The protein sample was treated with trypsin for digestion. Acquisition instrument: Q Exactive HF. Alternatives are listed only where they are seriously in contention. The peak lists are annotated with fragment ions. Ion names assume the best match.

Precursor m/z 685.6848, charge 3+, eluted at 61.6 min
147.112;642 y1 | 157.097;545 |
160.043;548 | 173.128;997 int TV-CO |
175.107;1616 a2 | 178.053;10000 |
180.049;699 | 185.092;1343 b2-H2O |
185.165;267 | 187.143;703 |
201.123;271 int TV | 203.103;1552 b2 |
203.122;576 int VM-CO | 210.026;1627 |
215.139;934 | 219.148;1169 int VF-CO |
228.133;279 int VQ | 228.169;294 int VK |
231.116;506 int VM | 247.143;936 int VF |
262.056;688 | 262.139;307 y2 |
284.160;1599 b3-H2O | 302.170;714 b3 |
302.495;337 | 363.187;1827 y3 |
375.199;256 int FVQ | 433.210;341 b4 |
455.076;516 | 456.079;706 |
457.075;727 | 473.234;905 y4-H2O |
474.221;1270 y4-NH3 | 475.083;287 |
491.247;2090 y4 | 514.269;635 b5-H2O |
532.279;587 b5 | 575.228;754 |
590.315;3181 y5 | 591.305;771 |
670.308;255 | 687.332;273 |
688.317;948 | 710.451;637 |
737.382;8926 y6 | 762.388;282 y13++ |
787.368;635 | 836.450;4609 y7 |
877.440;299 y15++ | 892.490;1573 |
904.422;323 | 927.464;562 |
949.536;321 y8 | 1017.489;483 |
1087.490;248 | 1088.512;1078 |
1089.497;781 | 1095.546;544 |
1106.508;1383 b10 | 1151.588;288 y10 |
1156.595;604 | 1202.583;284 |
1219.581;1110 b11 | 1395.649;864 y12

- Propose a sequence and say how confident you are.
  {"TTVMVKN[Deamidated]EDSLVFVQTDK": 0.95}

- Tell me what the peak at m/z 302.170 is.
  m/z 302.170: b3, the first 3 residues (TTV), charge 1+.

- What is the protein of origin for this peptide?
  Alpha-2-macroglobulin (A2M, P01023), residues 118 to 135.

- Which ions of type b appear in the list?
  b2, b3, b4, b5, b10 and b11.

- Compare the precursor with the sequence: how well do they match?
  By calculation the m/z is 685.6820, which means an error of +4.1 ppm.